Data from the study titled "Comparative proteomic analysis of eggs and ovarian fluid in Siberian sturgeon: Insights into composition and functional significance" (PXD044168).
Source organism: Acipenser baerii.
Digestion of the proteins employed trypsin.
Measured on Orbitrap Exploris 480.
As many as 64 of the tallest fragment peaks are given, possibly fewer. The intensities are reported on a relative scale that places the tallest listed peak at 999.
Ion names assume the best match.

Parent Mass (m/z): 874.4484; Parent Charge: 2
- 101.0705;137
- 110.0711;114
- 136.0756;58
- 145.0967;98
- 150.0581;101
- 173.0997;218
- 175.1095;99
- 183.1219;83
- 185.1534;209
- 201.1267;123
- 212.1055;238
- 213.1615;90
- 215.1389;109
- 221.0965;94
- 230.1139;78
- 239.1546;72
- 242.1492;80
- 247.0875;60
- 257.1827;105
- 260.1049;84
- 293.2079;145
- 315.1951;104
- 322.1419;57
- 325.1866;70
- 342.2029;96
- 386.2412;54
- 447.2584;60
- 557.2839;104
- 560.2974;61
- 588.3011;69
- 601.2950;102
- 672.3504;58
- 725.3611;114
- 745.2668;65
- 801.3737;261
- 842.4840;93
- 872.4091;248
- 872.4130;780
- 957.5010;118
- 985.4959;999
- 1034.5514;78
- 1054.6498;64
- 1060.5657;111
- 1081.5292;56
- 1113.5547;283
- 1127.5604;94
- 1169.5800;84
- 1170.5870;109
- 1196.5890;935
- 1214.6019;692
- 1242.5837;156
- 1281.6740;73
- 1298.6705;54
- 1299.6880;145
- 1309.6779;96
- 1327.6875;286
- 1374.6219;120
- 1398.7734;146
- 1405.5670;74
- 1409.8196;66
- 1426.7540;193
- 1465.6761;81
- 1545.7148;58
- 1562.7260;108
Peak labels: b9 985.4959 | b11-H2O 1196.5890 | b11 1214.6019 | b12 1327.6875 | b10 1113.5547 | b7 801.3737 | b8 872.4091 | b13 1426.7540 | a12 1299.6880 | immonium Q 101.0705 | a9 957.5010 | internal LT 215.1389 | b10++ 557.2839 | b5 601.2950 | y1 150.0581 | b12-H2O 1309.6779 | y2 221.0965 | internal LV 213.1615 | internal IQ 242.1492 | internal QT 230.1139 | y3 322.1419
Interpretation: RDLTDAEAIQTLVTAM
Chance of being right: 0.99
Close rivals: none in contention
Calculated mass: 1746.8822 Da
Share of listed intensity explained: 52%
Backbone bonds with an ion: 10 of 15
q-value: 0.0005
Neutral mass: 1746.882 Da
Termini: one end was not made by the enzyme